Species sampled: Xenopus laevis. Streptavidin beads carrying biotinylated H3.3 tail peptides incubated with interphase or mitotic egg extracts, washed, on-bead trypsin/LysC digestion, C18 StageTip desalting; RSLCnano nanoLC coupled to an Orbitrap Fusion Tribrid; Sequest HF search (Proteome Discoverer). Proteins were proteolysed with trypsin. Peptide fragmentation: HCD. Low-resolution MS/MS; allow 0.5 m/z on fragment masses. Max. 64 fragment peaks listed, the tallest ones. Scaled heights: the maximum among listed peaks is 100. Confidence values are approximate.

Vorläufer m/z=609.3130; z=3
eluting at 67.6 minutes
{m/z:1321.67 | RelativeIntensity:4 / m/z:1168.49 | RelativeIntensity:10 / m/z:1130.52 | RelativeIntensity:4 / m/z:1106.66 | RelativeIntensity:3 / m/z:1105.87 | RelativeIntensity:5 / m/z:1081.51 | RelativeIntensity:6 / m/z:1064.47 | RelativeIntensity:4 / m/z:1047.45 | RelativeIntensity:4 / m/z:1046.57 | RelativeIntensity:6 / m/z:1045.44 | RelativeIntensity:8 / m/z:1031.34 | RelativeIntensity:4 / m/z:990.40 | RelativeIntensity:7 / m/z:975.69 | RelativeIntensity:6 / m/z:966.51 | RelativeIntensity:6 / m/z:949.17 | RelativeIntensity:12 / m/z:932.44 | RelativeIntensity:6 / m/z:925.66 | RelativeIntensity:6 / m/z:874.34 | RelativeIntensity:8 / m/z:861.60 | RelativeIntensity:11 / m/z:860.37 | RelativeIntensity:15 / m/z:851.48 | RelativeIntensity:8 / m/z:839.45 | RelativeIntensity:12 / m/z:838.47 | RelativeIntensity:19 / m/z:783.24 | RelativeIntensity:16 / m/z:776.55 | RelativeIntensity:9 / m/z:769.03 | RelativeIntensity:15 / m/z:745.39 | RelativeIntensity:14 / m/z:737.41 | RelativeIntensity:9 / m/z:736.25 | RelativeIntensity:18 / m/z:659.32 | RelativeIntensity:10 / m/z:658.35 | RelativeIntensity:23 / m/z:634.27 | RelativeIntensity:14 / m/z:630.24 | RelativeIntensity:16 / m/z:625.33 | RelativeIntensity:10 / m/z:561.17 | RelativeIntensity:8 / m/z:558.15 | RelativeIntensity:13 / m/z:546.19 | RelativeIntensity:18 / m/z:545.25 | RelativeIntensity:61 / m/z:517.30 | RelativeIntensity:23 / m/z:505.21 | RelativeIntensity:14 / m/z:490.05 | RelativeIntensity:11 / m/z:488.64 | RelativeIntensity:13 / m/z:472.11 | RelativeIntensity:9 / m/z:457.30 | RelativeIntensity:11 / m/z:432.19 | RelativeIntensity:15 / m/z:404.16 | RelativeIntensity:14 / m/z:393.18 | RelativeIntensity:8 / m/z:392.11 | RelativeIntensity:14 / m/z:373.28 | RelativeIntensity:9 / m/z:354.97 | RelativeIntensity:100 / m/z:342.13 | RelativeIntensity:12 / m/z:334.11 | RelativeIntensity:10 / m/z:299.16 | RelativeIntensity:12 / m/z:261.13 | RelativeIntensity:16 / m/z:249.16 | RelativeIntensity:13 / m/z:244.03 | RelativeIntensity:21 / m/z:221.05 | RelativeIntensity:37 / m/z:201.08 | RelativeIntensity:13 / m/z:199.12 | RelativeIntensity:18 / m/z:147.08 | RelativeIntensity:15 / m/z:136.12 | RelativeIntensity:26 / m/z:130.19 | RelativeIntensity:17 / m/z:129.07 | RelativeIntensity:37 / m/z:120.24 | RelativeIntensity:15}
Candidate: RFGALLSDQGFELMNK
Estimated confidence: confident, 99%
Other contenders: -
Molecular formula: C81H128N22O24S
Precursor error: -1.1 ppm
Cleavages seen: 12 of 15
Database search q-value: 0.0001
Residues the ladder does not order: R1-A4
What each peak is: 129.07: a1+ or y1-H2O+, 147.08: y1+, 261.13: y2+, 373.28: b7++, 392.11: y3+, 404.16: a4+, 432.19: b4+, 505.21: y4+, 517.30: a5+, 545.25: b5+, 546.19: b5+ M+1, 634.27: y5+, 658.35: b6+, 659.32: b6+ M+1, 745.39: b7+, 783.24: b14++, 838.47: y7+, 839.45: y7+ M+1, 860.37: b8+, 966.51: y8+, 1045.44: b10+, 1046.57: b10+ M+1, 1064.47: y9-NH3+, 1081.51: y9+, 1168.49: y10+, 1321.67: b12+